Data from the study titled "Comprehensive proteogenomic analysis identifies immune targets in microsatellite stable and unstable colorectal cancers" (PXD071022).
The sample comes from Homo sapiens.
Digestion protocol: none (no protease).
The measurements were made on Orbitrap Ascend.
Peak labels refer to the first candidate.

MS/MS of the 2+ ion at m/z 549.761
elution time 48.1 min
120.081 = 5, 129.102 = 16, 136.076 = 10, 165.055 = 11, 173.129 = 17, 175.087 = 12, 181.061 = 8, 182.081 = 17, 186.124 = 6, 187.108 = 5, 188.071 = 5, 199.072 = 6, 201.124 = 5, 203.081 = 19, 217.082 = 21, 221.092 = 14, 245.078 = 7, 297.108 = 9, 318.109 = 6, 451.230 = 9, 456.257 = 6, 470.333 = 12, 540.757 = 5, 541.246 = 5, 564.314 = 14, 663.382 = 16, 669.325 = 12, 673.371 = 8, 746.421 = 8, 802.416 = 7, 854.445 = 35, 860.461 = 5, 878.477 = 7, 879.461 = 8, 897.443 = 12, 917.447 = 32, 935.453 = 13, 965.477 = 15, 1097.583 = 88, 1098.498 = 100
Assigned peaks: y7 854.45, b8 917.45, a2 217.08, y1 182.08, y8-H2O 965.48, y5 669.33, Y immonium 136.08, y2 297.11, b2 245.08, b7 802.42, precursor-NH3++ 541.25, precursor-H2O++ 540.76
Proposed sequence: DEGKMKLDY
Confidence: 99%
Other possibilities: none
Modifications: none; Formula: C47H75N11O17S; Monoisotopic mass: 1097.5063 Da; Source protein: Small ribosomal subunit protein uS4 (RPS9, P46781); Species: Homo sapiens; Neutral mass: 1097.507 Da